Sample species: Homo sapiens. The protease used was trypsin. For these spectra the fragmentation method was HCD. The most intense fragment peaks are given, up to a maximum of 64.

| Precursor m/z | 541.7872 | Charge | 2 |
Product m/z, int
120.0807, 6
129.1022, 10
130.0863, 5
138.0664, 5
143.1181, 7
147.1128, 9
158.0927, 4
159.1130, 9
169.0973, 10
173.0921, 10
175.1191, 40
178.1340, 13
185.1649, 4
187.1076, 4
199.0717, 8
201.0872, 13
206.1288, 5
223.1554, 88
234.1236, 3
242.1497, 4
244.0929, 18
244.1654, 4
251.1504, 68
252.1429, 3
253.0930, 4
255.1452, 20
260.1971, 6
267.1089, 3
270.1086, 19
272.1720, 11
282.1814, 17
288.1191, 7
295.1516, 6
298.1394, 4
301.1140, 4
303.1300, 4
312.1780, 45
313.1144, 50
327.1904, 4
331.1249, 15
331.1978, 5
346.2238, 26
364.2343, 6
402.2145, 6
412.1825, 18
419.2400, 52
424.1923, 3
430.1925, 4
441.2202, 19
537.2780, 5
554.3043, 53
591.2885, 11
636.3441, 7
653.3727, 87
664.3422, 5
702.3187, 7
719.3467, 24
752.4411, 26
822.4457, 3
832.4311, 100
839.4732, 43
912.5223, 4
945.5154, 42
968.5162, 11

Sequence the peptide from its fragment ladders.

The 2+ precursor ion, m/z 541.7872, has neutral mass 1081.560 Da.

In the y series, reading runs from the C-terminus and begins at water plus a proton (19.018):
y1 175.1191: +156.1013 = R
y2 312.1780: +137.0589 = H
y3 441.2202: +129.0422 = E
y4 554.3043: +113.0841 = L/I
y5 653.3727: +99.0684 = V
y6 752.4411: +99.0684 = V
y7 839.4732: +87.0321 = S
y8 968.5162: +129.0430 = E
Step from the last y ion to MH+: 114.05 = perhaps N, or G + G

Here is the b series, read from the N-terminus and starting from a proton (1.007):
b2 244.0929: +243.0856 = possibly D + Q, or E + N, or G + W
b3 331.1249: +87.0320 = S
b4 430.1925: +99.0676 = V

Sequence with mass gaps: [114.05 Da]ESVVLEHR. I and L are not distinguished.

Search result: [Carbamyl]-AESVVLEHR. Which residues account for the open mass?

- [Carbamyl]-A: calculated 114.043, observed 114.05
Total: 1081.552 Da calculated, 1081.560 Da from the precursor.

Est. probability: 99%
Explained peaks:
158.0927	y1-NH3
159.1130	internal SV-CO
169.0973	internal SV-H2O
175.1191	y1
187.1076	internal SV
244.0929	b2
267.1089	internal EH
295.1516	y2-NH3
303.1300	a3
312.1780	y2
313.1144	b3-H2O
327.1904	y5++
331.1249	b3
412.1825	b4-H2O
424.1923	y3-NH3
430.1925	b4
441.2202	y3
537.2780	y4-NH3
554.3043	y4
636.3441	y5-NH3
653.3727	y5
752.4411	y6
822.4457	y7-NH3
839.4732	y7
968.5162	y8